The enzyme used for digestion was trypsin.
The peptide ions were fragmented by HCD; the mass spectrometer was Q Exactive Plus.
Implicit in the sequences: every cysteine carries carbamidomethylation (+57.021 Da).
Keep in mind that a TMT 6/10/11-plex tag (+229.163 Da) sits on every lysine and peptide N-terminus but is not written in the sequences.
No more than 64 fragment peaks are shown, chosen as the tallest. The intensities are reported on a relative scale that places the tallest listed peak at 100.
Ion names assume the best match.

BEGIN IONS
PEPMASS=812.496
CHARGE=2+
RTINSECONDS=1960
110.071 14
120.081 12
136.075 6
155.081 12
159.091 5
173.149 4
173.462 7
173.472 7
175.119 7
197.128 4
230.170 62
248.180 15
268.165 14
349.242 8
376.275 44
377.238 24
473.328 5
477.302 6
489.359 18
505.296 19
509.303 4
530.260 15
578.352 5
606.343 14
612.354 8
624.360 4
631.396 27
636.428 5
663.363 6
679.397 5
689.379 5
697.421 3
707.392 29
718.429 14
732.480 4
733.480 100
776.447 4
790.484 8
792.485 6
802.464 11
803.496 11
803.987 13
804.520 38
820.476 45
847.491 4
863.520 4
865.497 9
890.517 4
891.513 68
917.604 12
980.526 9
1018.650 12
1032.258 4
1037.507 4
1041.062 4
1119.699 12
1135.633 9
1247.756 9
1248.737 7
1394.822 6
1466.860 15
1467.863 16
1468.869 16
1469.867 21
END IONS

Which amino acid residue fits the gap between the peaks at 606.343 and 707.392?
Peak-to-peak difference 101.049; matches threonine (T), residue mass 101.048.

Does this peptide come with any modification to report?
Modifications to report: none.

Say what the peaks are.
376.28 y1, 489.36 y2, 636.43 y3, 733.48 y4, 804.52 y5, 917.60 y6, 1018.65 y7, 1119.70 y8, 1247.76 y9, 377.24 b1, 505.30 b2, 606.34 b3, 707.39 b4, 820.48 b5, 891.51 b6, 1135.63 b8, 689.38 b4-H2O, 802.46 b5-H2O, 349.24 a1, 477.30 a2, 578.35 a3, 679.40 a4, 792.49 a5, 863.52 a6, 803.50 parent-H2O^2+, 803.99 parent-NH3^2+, 120.08 Imm-F, 230.17 tag ion

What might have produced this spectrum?
FQTTLAPFLK (prob. 0.99)

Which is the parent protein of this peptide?
20S-pre-rRNA D-site endonuclease NOB1 (CTHT_0027560, G0S762, Chaetomium thermophilum), residues 98 to 107.